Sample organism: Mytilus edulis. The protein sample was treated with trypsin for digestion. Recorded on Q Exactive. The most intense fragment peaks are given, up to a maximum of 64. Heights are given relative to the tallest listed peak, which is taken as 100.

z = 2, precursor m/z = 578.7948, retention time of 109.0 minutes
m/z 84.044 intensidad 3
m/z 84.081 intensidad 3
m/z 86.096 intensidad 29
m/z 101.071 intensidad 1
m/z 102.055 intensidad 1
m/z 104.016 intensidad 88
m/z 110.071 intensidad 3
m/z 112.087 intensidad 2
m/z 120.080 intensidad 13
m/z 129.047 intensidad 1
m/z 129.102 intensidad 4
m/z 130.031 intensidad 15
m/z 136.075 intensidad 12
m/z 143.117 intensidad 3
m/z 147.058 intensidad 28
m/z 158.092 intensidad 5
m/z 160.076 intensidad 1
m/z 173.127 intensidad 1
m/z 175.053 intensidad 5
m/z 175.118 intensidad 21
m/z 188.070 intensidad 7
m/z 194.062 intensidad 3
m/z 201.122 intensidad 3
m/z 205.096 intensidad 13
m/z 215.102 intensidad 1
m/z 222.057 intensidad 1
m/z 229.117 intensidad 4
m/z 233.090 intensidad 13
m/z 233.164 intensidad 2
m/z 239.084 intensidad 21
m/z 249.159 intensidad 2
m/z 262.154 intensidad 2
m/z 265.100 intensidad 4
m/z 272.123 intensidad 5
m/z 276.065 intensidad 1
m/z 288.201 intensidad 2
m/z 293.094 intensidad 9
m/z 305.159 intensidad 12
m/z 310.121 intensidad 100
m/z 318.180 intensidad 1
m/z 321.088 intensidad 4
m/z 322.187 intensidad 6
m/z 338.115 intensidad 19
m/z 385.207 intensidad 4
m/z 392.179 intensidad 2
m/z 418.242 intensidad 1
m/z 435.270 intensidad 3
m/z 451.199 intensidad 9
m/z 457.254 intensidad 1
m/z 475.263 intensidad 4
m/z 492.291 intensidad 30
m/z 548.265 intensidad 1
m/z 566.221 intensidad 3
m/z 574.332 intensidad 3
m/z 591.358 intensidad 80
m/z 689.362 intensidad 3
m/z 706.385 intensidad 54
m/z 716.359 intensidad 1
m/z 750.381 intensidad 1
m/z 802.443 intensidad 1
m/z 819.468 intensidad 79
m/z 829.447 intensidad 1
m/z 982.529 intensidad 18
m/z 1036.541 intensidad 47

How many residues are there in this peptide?
The peptide has 9 residues.

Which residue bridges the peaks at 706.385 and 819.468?
Subtraction gives 113.083, which matches the residue mass of leucine or isoleucine (L/I) (113.084).

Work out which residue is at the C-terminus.
R (arginine).

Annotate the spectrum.
immonium L/I at 86.10, immonium R-NH3 at 112.09, immonium F at 120.08, immonium Y at 136.08, a1 at 147.06, y1-NH3 at 158.09, y1 at 175.12, internal-LD-CO at 201.12, internal-DV at 215.10, internal-LD at 229.12, internal-DVG at 272.12, y2-NH3 at 305.16, a2 at 310.12, internal-GLF at 318.18, y2 at 322.19, b2 at 338.12, internal-LDVG at 385.21, internal-YLD at 392.18, y3-NH3 at 418.24, y3 at 435.27, b3 at 451.20, y4-NH3 at 475.26, y4 at 492.29, b4 at 566.22, y5-NH3 at 574.33, y5 at 591.36, y6-NH3 at 689.36, y6 at 706.39, y7-NH3 at 802.44, y7 at 819.47, y8 at 982.53

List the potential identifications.
  C(+71.04)YLDVGLFR - 0.90

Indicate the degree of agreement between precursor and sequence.
The error is +0.3 ppm, given a calculated m/z of 578.7946.

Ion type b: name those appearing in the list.
b2, b3 and b4.

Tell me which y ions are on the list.
y1, y2, y3, y4, y5, y6, y7 and y8.